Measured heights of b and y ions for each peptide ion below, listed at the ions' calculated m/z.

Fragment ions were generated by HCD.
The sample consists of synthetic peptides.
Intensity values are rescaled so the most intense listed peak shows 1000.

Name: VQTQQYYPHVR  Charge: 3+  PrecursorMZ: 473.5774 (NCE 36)
175.119   180 = y1; 206.127   40 = y3++; 228.134   120 = b2;
254.653   130 = y4++; 274.187   90 = y2; 329.182   20 = b3;
336.185   20 = y5++; 411.246   130 = y3; 508.299   1000 = y4;
585.299   20 = b5; 671.362   290 = y5; 834.426   310 = y6;
962.484   230 = y7; 1090.543   20 = y8

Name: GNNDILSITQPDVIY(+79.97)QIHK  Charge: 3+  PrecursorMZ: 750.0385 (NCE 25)
147.113   40 = y1; 172.072   100 = b2; 397.256   30 = y3;
401.142   220 = b4; 514.226   180 = b5; 525.314   50 = y4;
596.792   460 = y9++; 627.310   120 = b6; 660.821   100 = y10++;
711.345   330 = y11++; 767.887   160 = y12++; 768.344   140 = y5;
811.403   660 = y13++; 867.945   900 = y14++; 881.428   190 = y6;
924.487   110 = y15++; 980.497   120 = y7; 982.000   120 = y16++;
1095.523   30 = y8; 1192.576   1000 = y9

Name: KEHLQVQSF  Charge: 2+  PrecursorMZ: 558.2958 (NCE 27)
166.086   470 = y1; 253.118   1000 = y2; 258.145   50 = b2;
318.677   90 = b5++; 368.211   180 = b6++; 381.177   220 = y3;
395.204   200 = b3; 432.240   670 = b7++; 475.756   730 = b8++;
480.245   80 = y4; 508.288   300 = b4; 608.304   90 = y5;
636.346   410 = b5; 721.388   40 = y6; 735.415   630 = b6;
858.447   60 = y7; 863.473   800 = b7; 950.505   160 = b8;
987.489   20 = y8

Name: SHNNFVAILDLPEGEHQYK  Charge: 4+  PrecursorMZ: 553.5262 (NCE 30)
147.113   50 = y1; 225.098   60 = b2; 300.630   70 = b5++;
310.176   60 = y2; 339.141   30 = b3; 350.164   50 = b6++;
385.683   60 = b7++; 438.235   40 = y3; 453.184   240 = b4;
494.230   1000 = y8++; 550.772   300 = y9++; 575.294   100 = y4;
600.253   600 = b5; 608.286   210 = y10++; 664.828   340 = y11++;
699.321   180 = b6; 721.370   100 = y12++; 756.888   120 = y13++;
761.358   150 = y6; 770.358   350 = b7; 883.442   100 = b8;
890.400   90 = y7; 987.453   800 = y8; 1100.537   60 = y9;
1215.564   100 = y10; 1328.648   40 = y11

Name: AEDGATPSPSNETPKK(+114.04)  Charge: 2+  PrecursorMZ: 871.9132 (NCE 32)
201.087   100 = b2; 261.156   70 = y1; 316.114   30 = b3;
373.135   70 = b4; 389.251   50 = y2; 444.173   60 = b5;
486.303   420 = y3; 507.764   60 = y8++; 545.220   100 = b6;
587.351   120 = y4; 599.807   100 = y10++; 650.331   100 = y11++;
917.469   40 = y7; 1014.521   380 = y8; 1101.553   120 = y9;
1198.606   1000 = y10; 1299.654   150 = y11

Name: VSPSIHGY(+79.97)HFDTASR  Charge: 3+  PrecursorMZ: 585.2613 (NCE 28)
175.119   61 = y1; 187.108   163 = b2; 434.236   102 = y4;
549.263   102 = y5; 567.224   204 = y9++; 635.754   469 = y10++;
692.296   122 = y11++; 696.331   102 = y6; 735.812   204 = y12++;
784.338   1000 = y13++; 827.854   184 = y14++; 1133.441   82 = y9

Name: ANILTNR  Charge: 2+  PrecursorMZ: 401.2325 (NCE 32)
175.119   190 = y1; 186.087   690 = b2; 289.162   70 = y2;
299.171   80 = b3; 390.210   830 = y3; 503.294   1000 = y4;
616.378   530 = y5; 730.421   50 = y6

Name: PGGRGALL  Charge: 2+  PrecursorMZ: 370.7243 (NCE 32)
132.102   160 = y1; 155.081   20 = b2; 245.186   30 = y2;
248.635   130 = b6++; 305.177   50 = b7++; 368.204   20 = b4;
425.226   30 = b5; 496.263   330 = b6; 586.367   100 = y6;
609.347   190 = b7; 643.389   1000 = y7